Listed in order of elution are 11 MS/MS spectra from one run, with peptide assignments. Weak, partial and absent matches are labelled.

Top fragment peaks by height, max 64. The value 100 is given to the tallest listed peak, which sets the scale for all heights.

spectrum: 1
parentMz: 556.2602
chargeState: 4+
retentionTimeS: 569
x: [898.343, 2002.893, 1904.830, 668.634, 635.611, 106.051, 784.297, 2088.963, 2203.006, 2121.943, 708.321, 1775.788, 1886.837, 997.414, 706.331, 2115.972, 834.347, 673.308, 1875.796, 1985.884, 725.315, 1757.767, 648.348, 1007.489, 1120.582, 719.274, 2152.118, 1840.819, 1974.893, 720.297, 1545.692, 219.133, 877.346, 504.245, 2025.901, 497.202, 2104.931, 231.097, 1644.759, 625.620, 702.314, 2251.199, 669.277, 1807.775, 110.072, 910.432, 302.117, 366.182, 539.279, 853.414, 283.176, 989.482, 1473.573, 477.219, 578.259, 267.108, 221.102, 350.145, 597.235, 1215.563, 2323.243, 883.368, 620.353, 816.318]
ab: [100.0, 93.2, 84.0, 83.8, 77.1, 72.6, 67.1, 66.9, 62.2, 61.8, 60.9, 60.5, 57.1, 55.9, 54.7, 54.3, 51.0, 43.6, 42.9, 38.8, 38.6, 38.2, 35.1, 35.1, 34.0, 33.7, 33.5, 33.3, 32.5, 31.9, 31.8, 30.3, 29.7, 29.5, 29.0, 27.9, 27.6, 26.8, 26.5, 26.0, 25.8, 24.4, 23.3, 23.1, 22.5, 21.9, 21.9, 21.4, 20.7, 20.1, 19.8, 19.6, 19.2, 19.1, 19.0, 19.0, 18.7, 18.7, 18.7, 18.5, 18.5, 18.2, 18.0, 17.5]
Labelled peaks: 668.63 b18+++ | 106.05 y1 | 708.32 y19+++ | 997.41 b9 | 706.33 b19+++ | 1985.88 b18-H2O | 648.35 PGKVEH internal | 219.13 y2 | 2025.90 y18 | 497.20 EHTE internal | 2104.93 y19-H2O | 1644.76 b15 | 625.62 b17+++ | 110.07 imm. H | 302.12 PGM(ox) internal | 366.18 VEH internal | 283.18 PGK internal | 477.22 y4 | 883.37 b8
Leading candidate: VPGM(ox)HTEDNPGKVEHTEELS (fairly confident, 85%) / VP(ox)GMHTEDNPGKVEHTEELS (doubtful, 5%)
Positional isomers that this scan does not fully resolve.

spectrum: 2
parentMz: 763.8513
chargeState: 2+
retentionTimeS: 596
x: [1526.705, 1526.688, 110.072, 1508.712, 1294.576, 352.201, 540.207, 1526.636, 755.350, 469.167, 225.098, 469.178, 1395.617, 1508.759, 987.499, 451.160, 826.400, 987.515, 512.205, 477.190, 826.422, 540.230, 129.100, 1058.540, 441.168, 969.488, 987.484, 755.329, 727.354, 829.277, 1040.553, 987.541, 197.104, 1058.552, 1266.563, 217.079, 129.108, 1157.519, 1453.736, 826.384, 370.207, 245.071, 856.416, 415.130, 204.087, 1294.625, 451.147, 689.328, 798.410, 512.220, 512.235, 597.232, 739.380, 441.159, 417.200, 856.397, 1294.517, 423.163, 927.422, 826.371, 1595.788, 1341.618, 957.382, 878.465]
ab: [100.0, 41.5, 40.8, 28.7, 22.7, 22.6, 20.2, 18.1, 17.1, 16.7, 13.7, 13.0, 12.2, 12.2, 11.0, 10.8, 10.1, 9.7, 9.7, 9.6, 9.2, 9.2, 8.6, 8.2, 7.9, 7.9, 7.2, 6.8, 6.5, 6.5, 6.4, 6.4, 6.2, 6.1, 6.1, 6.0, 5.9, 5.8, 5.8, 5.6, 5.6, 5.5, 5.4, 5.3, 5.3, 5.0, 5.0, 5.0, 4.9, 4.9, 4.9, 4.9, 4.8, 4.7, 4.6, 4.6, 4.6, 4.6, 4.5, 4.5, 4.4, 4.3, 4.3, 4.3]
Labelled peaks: 1526.71 precursor | 110.07 imm. H | 1294.58 b12 | 352.20 y3-H2O | 540.21 b5 | 469.17 b4 | 1395.62 b13 | 987.50 y9 | 451.16 b4-H2O | 1058.54 y10 | 969.49 y9-H2O | 755.33 precursor-NH3++ | 829.28 b8 | 1266.56 a12 | 217.08 a2 | 1157.52 b11 | 370.21 y3 | 597.23 b6 | 957.38 b9
Leading candidate: DESHAGCEKSLHTL (confident, 99%)

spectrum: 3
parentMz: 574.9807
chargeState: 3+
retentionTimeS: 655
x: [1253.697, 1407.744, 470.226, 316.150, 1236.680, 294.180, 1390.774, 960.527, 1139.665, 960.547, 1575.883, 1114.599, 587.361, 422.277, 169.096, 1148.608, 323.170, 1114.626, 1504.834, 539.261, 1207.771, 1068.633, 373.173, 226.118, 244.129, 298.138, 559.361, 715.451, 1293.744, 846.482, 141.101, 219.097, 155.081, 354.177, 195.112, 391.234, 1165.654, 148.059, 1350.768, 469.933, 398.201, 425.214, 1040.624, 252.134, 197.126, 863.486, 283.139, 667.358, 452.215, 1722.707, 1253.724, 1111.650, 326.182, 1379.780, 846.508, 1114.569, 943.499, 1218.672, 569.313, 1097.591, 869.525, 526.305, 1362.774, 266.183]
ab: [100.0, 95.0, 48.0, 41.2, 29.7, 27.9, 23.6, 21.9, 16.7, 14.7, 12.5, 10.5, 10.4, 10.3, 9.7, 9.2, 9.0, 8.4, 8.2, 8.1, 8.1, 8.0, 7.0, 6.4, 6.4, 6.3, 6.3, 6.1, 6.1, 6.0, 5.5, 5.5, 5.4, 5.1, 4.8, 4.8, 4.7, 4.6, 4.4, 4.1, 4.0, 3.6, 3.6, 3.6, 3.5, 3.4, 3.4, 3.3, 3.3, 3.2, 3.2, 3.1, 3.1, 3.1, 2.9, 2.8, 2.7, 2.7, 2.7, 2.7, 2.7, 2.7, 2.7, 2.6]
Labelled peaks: 1253.70 b14 | 470.23 y5 | 316.15 y3 | 1236.68 b14-NH3 | 294.18 b3 | 1390.77 b16-NH3 | 1139.67 b13 | 1575.88 b18 | 587.36 b6 | 422.28 PPVK internal | 169.10 PA internal | 323.17 PGPA internal | 1504.83 b17 | 1068.63 b12 | 373.17 y4 | 226.12 PGA internal | 298.14 y3-H2O | 559.36 a6 | 715.45 b7 | 141.10 PA-CO internal | 219.10 y2 | 155.08 PG internal | 354.18 AANP internal | 195.11 b2 | 391.23 b4 | 148.06 y1 | 1350.77 b15 | 425.21 PGAGAA internal | 1040.62 a12 | 252.13 PGP internal | 283.14 ANP internal | 667.36 b15-NH3++ | 452.22 y5-H2O | 569.31 precursor-NH3+++ | 869.53 b9 | 526.31 b12-NH3++ | 266.18 a3
Leading candidate: PPVPPVKPGAGAANPGPAE (confident, 99%)

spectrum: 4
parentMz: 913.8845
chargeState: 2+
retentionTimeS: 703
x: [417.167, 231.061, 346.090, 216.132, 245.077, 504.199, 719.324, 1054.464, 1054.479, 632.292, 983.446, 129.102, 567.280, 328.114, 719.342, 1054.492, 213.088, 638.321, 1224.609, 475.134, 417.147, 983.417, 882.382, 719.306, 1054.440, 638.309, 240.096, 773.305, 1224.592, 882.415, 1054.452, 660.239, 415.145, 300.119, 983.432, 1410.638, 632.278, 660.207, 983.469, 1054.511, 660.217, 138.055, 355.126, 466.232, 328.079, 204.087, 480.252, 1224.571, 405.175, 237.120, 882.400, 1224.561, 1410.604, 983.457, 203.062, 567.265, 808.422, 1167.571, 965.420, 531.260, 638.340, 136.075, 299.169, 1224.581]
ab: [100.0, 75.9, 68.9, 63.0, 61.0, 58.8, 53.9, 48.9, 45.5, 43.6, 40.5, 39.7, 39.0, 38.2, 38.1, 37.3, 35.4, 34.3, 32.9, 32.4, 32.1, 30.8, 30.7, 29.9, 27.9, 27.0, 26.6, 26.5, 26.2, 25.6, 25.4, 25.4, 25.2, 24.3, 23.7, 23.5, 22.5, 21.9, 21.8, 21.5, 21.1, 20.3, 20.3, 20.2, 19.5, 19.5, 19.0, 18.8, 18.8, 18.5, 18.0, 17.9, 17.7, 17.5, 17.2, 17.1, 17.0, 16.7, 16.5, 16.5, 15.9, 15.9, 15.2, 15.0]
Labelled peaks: 417.17 y4 | 231.06 b2 | 346.09 b3 | 504.20 y5 | 719.32 y7 | 1054.46 y10 | 632.29 y6 | 328.11 PDD internal | 475.13 b4 | 882.38 y8 | 773.31 b7 | 415.15 SPDD internal | 300.12 SPD internal | 983.43 y9 | 660.21 b6 | 466.23 YSKS internal | 328.08 b3-H2O | 1224.57 y12 | 1410.60 b13 | 1167.57 y11 | 965.42 y9-H2O | 136.08 imm. Y
Leading candidate: DDDEQGLATYSKSPDDA (confident, 99%)

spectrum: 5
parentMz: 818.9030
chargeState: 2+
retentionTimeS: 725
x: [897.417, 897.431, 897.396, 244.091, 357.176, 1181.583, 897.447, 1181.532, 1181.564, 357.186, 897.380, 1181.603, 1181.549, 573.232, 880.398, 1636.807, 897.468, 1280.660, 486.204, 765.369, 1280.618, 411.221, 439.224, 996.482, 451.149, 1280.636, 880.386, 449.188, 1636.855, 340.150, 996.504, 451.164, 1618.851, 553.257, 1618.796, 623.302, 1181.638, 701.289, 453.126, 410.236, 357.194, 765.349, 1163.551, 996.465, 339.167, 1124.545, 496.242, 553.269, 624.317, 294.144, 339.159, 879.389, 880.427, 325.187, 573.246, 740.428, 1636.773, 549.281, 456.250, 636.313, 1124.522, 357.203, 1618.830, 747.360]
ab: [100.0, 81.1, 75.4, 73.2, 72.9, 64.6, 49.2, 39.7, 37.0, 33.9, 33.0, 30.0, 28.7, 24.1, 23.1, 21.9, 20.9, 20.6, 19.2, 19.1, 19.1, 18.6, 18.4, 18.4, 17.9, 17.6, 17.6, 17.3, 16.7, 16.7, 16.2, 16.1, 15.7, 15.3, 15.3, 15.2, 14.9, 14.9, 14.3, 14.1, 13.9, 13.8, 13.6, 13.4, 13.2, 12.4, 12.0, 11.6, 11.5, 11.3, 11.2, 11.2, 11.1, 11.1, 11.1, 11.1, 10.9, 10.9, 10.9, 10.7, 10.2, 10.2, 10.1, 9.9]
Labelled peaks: 897.40 y8 | 244.09 b2 | 357.18 b3 | 1181.55 y12 | 573.23 y5 | 486.20 y4 | 1280.62 y13 | 439.22 b4-NH3 | 996.48 y9 | 880.39 y8-NH3 | 340.15 b3-NH3 | 553.26 b6-NH3 | 701.29 y6 | 1163.55 y12-H2O | 339.17 b3-H2O | 496.24 b5-NH3 | 879.39 y8-H2O | 325.19 PVQ internal | 456.25 b4 | 636.31 b13-NH3++ | 1124.52 y11
Leading candidate: QDLVGGAVPVQSHSEN (confident, 99%)

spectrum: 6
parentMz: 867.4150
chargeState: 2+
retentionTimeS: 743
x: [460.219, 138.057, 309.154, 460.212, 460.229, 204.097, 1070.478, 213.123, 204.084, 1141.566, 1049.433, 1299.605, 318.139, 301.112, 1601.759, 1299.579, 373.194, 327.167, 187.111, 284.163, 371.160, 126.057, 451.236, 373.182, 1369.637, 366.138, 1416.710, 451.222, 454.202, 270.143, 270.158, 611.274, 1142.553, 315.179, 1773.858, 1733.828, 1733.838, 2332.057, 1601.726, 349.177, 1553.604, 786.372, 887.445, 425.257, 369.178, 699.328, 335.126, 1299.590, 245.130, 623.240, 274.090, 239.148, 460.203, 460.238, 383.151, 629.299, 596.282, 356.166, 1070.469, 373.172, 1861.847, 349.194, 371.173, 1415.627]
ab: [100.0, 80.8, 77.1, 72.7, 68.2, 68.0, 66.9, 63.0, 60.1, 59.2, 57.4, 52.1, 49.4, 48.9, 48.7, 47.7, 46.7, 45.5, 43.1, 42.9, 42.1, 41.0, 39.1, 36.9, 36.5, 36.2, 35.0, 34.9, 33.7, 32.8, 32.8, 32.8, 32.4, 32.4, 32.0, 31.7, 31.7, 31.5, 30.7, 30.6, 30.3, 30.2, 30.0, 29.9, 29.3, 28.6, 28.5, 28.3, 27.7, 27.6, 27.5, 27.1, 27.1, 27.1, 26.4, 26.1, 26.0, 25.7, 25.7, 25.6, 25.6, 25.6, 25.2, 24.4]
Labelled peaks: 460.22 b4 | 204.10 y2 | 1070.48 b11-H2O | 318.14 y3 | 301.11 y3-NH3 | 1601.76 b17 | 786.37 b7 | 1299.59 b14-H2O | 629.30 y7-NH3
Leading candidate: SPFQPQTTGGSAASVNAN (fairly confident, 90%)

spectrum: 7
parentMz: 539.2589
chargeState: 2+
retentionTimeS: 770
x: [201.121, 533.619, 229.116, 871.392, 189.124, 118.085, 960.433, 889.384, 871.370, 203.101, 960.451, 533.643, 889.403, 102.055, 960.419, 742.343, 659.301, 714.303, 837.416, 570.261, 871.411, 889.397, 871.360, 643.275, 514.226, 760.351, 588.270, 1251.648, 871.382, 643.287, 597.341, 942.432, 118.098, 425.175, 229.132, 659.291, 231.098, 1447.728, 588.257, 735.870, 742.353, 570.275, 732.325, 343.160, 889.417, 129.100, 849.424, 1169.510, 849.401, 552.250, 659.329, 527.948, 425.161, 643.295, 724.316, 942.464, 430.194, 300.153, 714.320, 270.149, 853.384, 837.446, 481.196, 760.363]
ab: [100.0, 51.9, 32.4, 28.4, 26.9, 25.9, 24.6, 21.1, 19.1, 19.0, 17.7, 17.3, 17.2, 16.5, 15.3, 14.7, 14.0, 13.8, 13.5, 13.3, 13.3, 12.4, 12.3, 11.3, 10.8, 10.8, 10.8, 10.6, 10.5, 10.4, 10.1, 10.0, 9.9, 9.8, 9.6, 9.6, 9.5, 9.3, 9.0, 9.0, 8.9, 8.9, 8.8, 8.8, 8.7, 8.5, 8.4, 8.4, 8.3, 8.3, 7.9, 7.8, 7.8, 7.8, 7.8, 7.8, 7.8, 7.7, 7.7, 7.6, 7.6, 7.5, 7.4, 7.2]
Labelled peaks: 201.12 a2 | 229.12 b2 | 189.12 y2 | 118.09 y1 | 960.43 b11 | 889.38 b10 | 102.06 imm. E | 742.34 b9-H2O | 659.30 b8 | 570.26 b7-H2O | 760.35 b9 | 871.38 b10-H2O | 942.43 b11-H2O | 588.26 b7 | 343.16 b4 | 849.40 y10 | 430.19 b5 | 300.15 y3-H2O
Leading candidate: DLGGSSAATEAV (confident, 99%)

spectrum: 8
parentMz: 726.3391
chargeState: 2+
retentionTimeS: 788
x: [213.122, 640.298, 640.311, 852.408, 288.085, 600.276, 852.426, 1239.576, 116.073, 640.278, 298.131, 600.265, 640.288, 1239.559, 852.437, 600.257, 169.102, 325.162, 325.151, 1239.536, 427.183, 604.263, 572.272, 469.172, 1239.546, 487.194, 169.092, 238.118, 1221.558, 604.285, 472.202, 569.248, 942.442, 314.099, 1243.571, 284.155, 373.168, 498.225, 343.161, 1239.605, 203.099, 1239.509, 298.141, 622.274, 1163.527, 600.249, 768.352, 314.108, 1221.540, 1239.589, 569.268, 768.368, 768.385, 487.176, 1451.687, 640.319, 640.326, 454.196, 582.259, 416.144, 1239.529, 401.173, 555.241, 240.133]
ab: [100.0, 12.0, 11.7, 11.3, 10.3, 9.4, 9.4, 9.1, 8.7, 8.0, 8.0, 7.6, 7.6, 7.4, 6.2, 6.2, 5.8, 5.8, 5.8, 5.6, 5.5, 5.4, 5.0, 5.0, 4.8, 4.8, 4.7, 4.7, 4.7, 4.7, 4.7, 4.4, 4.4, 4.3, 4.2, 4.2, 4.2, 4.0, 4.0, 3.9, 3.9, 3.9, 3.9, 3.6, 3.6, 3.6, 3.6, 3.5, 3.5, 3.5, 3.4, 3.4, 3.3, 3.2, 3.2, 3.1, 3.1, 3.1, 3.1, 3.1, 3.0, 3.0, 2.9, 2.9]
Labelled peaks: 213.12 y2 | 852.41 y9 | 288.09 b3 | 600.27 b7 | 1239.55 b14 | 472.20 b5 | 284.16 y3 | 373.17 a4 | 343.16 PASS internal | 298.14 PEA internal | 768.35 b9 | 1221.54 b14-H2O | 454.20 b5-H2O | 582.26 b7-H2O | 401.17 b4 | 240.13 APA internal
Leading candidate: DGDIAGAPASSPEAPP (fairly confident, 90%)

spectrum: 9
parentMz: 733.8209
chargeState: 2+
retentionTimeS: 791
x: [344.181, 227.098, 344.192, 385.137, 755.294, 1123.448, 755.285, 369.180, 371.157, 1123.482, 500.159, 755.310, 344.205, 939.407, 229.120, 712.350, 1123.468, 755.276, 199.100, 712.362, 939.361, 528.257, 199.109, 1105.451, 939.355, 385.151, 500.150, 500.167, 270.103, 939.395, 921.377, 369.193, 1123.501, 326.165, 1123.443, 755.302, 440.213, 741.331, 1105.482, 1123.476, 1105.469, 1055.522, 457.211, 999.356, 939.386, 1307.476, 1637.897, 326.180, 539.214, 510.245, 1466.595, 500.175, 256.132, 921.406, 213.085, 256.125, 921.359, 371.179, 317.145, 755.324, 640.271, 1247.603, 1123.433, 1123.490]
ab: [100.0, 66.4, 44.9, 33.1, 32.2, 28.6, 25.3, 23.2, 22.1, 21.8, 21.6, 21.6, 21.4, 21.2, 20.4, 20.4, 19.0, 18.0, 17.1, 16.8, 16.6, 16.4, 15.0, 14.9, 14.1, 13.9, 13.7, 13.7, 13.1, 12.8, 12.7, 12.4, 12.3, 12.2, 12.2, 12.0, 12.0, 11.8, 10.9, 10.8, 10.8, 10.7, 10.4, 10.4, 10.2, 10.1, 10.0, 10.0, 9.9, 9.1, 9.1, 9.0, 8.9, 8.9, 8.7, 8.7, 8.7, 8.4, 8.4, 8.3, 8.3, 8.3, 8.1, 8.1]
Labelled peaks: 344.18 y3 | 385.14 b4 | 1123.45 b12 | 755.29 b8 | 371.16 DPGT internal | 500.16 b5 | 229.12 y2-H2O | 712.35 y7 | 939.36 b10 | 528.26 y5 | 1105.45 b12-H2O | 270.10 b3 | 326.17 y3-H2O | 440.21 PGTPS internal | 510.25 y5-H2O | 213.09 b2 | 921.36 b10-H2O
Leading candidate: DPGDDPGTPSPSPEV (fairly confident, 90%)

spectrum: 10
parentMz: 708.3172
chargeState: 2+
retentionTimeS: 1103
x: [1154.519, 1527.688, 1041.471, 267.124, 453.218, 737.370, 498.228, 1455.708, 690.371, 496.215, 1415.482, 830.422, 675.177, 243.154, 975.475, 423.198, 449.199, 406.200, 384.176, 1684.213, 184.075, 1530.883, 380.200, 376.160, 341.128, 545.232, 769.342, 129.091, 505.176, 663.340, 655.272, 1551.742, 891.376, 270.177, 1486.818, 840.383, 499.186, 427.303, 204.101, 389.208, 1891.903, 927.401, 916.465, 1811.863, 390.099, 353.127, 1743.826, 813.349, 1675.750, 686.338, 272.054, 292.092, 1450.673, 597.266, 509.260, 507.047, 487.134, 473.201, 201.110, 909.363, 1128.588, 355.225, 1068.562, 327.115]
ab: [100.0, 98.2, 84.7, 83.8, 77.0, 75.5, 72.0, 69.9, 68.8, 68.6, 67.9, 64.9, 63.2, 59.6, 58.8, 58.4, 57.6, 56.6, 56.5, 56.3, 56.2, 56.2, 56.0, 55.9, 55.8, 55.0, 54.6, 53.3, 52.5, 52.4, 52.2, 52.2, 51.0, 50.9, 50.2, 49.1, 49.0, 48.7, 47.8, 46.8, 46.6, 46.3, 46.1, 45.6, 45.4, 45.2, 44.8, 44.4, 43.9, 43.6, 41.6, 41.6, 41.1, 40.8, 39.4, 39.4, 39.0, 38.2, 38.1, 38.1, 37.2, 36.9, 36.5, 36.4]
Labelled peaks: no ion series assigned
Leading candidate: none found

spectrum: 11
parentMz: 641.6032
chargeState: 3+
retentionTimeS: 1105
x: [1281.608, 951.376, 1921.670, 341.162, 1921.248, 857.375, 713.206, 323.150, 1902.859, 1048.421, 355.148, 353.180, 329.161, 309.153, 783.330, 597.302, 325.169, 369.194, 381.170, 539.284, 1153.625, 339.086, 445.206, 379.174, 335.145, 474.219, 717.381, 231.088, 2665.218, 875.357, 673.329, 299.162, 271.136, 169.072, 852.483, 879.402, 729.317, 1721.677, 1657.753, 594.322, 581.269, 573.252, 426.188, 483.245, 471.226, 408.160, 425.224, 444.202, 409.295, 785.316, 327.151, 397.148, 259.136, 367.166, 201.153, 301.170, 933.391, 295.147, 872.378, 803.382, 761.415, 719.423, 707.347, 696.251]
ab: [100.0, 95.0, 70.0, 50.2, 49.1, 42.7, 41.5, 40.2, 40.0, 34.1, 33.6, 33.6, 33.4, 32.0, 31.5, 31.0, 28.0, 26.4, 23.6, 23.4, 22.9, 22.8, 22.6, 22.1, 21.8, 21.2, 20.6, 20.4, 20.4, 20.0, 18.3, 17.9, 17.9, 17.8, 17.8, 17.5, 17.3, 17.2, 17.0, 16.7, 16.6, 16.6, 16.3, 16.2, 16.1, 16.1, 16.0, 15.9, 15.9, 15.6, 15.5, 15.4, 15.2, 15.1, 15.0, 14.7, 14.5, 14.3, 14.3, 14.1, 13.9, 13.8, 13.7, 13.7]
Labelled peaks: no ion series assigned
Leading candidate: no confident match

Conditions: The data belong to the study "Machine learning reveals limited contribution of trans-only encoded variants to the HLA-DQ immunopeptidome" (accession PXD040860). Origin (species): Homo sapiens. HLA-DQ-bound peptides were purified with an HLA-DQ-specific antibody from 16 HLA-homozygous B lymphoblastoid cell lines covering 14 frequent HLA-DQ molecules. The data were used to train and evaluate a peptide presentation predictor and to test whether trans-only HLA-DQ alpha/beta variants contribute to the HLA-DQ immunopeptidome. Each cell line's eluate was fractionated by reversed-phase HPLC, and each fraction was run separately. Experimental condition: run type: fraction series; strain: IHW09090; material: HLA-homozygous B lymphoblastoid cells; medium: RPMI with 15% fetal bovine serum and sodium pyruvate; extract: HLA-DQ-bound peptides (SPVL3 antibody affinity eluate); fraction: RP-HPLC fraction 17. The peptides were not produced by a protease digestion step. The spectra were recorded on TripleTOF 5600.